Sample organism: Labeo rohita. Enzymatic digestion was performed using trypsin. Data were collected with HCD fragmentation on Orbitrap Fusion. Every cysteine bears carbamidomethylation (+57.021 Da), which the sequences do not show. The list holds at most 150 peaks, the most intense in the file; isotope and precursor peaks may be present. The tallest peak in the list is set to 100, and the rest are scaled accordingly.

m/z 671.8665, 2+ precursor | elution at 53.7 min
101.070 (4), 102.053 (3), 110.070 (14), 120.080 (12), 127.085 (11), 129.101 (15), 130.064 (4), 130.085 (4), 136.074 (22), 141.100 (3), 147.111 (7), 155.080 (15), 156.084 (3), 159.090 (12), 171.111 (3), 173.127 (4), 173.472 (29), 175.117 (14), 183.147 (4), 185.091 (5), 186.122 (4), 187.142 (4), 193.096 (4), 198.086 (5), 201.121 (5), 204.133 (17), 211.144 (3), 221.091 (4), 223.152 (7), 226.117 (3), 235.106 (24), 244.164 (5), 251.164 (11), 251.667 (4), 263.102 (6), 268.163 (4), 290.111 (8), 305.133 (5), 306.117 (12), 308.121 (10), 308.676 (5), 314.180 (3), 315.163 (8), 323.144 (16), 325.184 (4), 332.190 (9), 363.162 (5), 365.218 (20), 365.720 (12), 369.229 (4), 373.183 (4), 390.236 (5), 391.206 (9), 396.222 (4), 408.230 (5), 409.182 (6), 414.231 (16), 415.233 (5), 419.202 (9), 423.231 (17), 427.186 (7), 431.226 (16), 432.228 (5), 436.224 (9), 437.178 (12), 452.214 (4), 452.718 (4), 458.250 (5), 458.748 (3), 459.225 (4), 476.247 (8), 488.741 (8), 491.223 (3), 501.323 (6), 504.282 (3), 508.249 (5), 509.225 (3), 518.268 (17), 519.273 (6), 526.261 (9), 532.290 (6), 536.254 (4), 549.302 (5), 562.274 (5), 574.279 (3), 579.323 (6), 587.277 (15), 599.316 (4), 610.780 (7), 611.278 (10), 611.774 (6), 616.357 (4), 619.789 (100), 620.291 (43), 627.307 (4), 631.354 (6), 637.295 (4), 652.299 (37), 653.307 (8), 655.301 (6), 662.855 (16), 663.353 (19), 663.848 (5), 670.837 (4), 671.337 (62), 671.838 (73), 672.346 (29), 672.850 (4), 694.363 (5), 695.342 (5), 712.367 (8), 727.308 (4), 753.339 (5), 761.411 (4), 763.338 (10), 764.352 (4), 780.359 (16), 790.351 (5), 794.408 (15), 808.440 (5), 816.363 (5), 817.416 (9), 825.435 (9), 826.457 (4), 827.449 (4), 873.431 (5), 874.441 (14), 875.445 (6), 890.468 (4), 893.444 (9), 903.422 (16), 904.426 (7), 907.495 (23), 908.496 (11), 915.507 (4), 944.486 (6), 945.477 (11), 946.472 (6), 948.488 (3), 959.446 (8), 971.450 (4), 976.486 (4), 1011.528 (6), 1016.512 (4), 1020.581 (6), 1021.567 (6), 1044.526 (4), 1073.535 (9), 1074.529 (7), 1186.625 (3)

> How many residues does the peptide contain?
Its length is 11 residues.

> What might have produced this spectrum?
QGHIIYIWQGK (secure)

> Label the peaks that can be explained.
147.111 y1 +K | 204.133 y2 +G | 332.190 y3 +Q | 518.268 y4 +W | 631.354 y5 +I | 794.408 y6 +Y | 907.495 y7 +I | 1020.581 y8 +I | 579.323 y9 2+ +H | 323.144 b3 +QGH | 436.224 b4 +I | 712.367 b6 +IY | 1011.528 b8 +IW | 129.101 y1-H2O | 130.085 y1-NH3 | 186.122 y2-H2O | 314.180 y3-H2O | 315.163 y3-NH3 | 890.468 y7-NH3 | 599.316 y10-NH3 2+ | 305.133 b3-H2O | 306.117 b3-NH3 | 419.202 b4-NH3 | 532.290 b5-NH3 | 694.363 b6-H2O | 695.342 b6-NH3 | 101.070 a1 | 408.230 a4 | 662.855 parent-H2O 2+ | 663.353 parent-NH3 2+ | 390.236 int. IIY | 110.070 H immonium | 136.074 Y immonium | 159.090 W immonium | 519.273 y4 isotope | 908.496 y7 isotope

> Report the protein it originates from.
Gelsolin (H4Q32_019540, A0ABQ8LNI7), residues 447 to 457 (shared; other genes: 1).